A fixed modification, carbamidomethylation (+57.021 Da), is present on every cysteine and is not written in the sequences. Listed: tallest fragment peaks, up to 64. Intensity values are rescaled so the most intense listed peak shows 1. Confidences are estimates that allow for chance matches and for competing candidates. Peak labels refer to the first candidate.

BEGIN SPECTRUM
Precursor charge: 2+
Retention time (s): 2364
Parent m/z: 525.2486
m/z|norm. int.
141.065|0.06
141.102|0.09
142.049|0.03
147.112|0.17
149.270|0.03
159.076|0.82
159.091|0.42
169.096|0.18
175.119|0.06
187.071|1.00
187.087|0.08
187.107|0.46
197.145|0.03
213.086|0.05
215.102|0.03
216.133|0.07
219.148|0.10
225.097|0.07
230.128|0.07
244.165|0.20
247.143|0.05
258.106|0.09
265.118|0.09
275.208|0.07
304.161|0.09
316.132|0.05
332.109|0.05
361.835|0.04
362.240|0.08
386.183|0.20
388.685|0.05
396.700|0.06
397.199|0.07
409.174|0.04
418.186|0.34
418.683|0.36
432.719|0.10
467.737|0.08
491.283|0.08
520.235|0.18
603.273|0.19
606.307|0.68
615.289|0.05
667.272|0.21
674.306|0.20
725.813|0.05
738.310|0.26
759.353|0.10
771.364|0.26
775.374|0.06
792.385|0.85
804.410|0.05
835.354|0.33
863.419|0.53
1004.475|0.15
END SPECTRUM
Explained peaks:
147.112  y1 +K
275.208  y2 +K
362.240  y3 +S
491.283  y4 +E
606.307  y5 +D
792.385  y6 +W
396.700  y6(2+)
863.419  y7 +A
467.737  y8(2+) +A
187.071  b2 +DA
258.106  b3 +A
775.374  y6-NH3
159.076  a2
216.133  internal-SK
332.109  internal-DES
159.091  imm. W
ID: DAAWDESKK, 99%
Mods: none; Formula: C45H68N12O17; Explained intensity: 50%; Cleavages seen: 8 of 8; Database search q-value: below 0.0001; Protein match: L-glutamate gamma-semialdehyde dehydrogenase (B9G79_12515, A0A1Z3NA48); Location: 206-214; Taxon: Bdellovibrio bacteriovorus; Neutral mass: 1048.483 Da

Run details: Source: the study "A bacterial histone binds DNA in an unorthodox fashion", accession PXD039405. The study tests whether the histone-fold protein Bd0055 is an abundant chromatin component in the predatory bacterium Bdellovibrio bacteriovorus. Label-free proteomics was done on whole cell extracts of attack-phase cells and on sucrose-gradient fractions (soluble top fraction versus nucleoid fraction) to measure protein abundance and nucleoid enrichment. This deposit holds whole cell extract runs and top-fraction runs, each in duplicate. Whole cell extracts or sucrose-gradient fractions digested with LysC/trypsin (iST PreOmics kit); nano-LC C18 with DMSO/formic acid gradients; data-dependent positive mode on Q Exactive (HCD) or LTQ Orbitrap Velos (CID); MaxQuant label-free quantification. The sample: organism: Bdellovibrio bacteriovorus; material: cells; extract: whole cell extract; method: Q Exactive, HCD, 120 min gradient. The peptides result from digestion with trypsin. For these spectra the fragmentation method was HCD.